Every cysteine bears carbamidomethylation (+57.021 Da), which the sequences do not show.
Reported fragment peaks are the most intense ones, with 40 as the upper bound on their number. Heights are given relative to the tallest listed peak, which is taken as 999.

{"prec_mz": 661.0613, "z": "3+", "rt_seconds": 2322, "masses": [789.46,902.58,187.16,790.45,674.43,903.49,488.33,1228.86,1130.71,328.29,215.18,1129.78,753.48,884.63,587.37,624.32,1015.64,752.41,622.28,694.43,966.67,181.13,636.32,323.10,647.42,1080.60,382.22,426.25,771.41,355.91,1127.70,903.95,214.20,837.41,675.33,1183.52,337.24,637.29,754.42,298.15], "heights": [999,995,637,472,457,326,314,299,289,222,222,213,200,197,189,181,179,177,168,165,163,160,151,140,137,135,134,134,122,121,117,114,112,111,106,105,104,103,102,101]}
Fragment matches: {"y7": 789.46, "y8": 902.58, "a2": 187.16, "y7+i": 790.45, "y6": 674.43, "y8+i": 903.49, "y4": 488.33, "y11": 1228.86, "b3": 328.29, "b2": 215.18, "y10": 1129.78, "b8": 753.48, "y5": 587.37, "y9": 1015.64, "b10": 966.67, "b7-18": 636.32, "y7-18": 771.41, "b18^2": 903.95, "y6+i": 675.33, "b8+i": 754.42}
Ranking: {"TILAGPTVVNIIDSVLLSR": 0.99}
PTMs: none
Molecular formula: C89H157N23O27
Calculated mass: 1980.1619 Da
Precursor mass error: +0.1 ppm
Matched intensity: 69%
Source protein: FAS1 domain-containing protein (CHLRE_06g278170v5, A0A2K3DP33)
Organism: Chlamydomonas reinhardtii

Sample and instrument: The sample was obtained from Chlamydomonas reinhardtii. Experimental condition: material: cells; genotype: expressing Venus-3xFLAG-tagged chloroplast protein; treatment: anti-FLAG affinity purification; medium: TP medium, air bubbling, 150 umol photons m-2 s-1 light; extract: FLAG pull-down eluate, in-gel tryptic digest. Proteolytic enzyme: trypsin. Acquisition instrument: Orbitrap Fusion Lumos. Fragment masses are of low resolution, good to about 0.5 m/z.